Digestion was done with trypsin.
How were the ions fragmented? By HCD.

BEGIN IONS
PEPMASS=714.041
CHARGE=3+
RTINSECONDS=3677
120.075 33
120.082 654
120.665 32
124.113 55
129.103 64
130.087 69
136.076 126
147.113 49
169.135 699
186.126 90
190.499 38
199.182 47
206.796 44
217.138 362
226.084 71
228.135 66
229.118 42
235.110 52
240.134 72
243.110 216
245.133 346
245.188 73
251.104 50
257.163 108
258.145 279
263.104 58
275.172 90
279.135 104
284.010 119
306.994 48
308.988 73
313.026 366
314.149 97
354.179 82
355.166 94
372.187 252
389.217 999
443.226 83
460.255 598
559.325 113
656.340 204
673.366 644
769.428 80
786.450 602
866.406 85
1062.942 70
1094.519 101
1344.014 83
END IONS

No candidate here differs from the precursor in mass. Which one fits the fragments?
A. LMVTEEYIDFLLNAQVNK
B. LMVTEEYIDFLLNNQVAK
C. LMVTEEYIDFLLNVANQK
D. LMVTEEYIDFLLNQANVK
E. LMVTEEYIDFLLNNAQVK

Which one? C, LMVTEEYIDFLLNVANQK.

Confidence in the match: very strong
Identified fragments:
147.113: y1 +K
275.172: y2 +Q
389.217: y3 +N
460.255: y4 +A
559.325: y5 +V
673.366: y6 +N
786.450: y7 +L
245.133: b2 +LM
866.406: b7
1094.519: b9 +ID
129.103: y1-H2O
130.087: y1-NH3
257.163: y2-H2O
258.145: y2-NH3
372.187: y3-NH3
443.226: y4-NH3
656.340: y6-NH3
769.428: y7-NH3
217.138: a2
228.135: internal LN
229.118: internal ID
235.110: internal DF-CO
243.110: internal NQ
263.104: internal DF
314.149: internal ANQ
120.082: Imm-F
136.076: Imm-Y